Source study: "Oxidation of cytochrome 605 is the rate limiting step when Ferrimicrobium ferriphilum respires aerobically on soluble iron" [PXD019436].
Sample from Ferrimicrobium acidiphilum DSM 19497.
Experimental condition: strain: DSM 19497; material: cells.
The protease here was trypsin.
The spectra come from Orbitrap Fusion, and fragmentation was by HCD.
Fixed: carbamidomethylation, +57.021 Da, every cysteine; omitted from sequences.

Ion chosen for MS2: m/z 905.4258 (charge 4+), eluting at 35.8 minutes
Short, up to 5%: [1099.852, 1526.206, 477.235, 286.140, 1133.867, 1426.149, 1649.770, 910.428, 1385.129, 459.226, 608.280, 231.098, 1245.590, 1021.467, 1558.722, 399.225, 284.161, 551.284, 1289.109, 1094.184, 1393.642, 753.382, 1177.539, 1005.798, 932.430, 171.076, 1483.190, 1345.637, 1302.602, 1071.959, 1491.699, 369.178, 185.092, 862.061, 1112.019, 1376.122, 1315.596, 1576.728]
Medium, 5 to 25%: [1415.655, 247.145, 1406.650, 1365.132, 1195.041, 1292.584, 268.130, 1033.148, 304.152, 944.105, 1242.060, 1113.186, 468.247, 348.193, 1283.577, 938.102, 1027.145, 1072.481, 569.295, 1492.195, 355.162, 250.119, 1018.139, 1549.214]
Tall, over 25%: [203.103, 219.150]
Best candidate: FVTEMNSYAQSLGLHHTHYGDPSGVTPSTLSTPS 90%
Modifications: none
Calculated monoisotopic mass: 3617.6733 Da
Precursor error: +0.2 ppm
Explained intensity: 58%
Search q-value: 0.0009
Protein match: D-alanyl-D-alanine carboxypeptidase (FEAC_08450, A0A0D8FWD0)
Location: 191-224
Specificity: one end was not made by the enzyme
Residues the ladder does not order: F1-V2, N6-D21, P22-G24, P27-S31, P33-S34
Matched peaks:
ion	m/z
y2	203.103
y3	304.152
b2	247.145
b3	348.193
b4	477.235
b5	608.280
b21 2+	1195.041
b24 2+	1315.596
b25 2+	1365.132
b25 3+	910.428
b26 2+	1415.655
b26 3+	944.105
y2-H2O	185.092
y3-H2O	286.140
b4-H2O	459.226
b26-H2O 2+	1406.650
b29-H2O 2+	1549.214
b31-NH3 2+	1649.770
a2	219.150
internal TE	231.098
internal PSTL	399.225